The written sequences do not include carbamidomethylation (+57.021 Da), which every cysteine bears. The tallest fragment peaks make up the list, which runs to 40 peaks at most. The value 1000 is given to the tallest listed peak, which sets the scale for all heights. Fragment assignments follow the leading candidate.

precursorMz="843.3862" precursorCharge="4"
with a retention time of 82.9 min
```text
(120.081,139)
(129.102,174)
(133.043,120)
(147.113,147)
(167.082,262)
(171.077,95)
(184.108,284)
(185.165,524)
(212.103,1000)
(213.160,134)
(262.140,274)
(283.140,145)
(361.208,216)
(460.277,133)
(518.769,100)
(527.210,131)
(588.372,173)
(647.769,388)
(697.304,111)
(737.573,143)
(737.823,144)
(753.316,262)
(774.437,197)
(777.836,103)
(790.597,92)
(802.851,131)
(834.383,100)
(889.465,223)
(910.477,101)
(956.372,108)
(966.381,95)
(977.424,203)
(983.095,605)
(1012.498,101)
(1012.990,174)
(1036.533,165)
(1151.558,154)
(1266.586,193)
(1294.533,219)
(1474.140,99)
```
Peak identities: 147.113 y1, 262.140 y2, 361.208 y3, 460.277 y4, 588.372 y5, 774.437 y7, 889.465 y8, 1036.533 y9, 518.769 y9^2, 1151.558 y10, 1266.586 y11, 777.836 y13^2, 1474.140 y27^2, 983.095 y27^3, 213.160 b2, 129.102 y1-H2O, 185.165 a2, 184.108 PN-CO internal, 212.103 PN internal, 283.140 PGQ internal, 527.210 PGQED internal, 120.081 imm F, 133.043 imm C(cam)
Candidate sequences: {"LVPNPGQEDAD[Dehydrated]RDGVGDVCQDDFDADKVVDK": "10%", "LVPNPGQED[Dehydrated]ADRDGVGDVCQDDFDADKVVDK": "10%", "LVPNPGQEDADRD[Dehydrated]GVGDVCQDDFDADKVVDK": "10%", "LVPNPGQEDADRDGVGD[Dehydrated]VCQDDFDADKVVDK": "10%", "other": "60%"}
The site of the modification is ambiguous.

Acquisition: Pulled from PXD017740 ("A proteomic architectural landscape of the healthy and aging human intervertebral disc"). The sample was taken from Homo sapiens. Sample conditions: material: intervertebral disc; extract: 4M guanidine hydrochloride extract, tryptic peptides; fraction: high pH reversed-phase fraction 2. The protease used was trypsin. Instrument and fragmentation method: Orbitrap Fusion Lumos, HCD.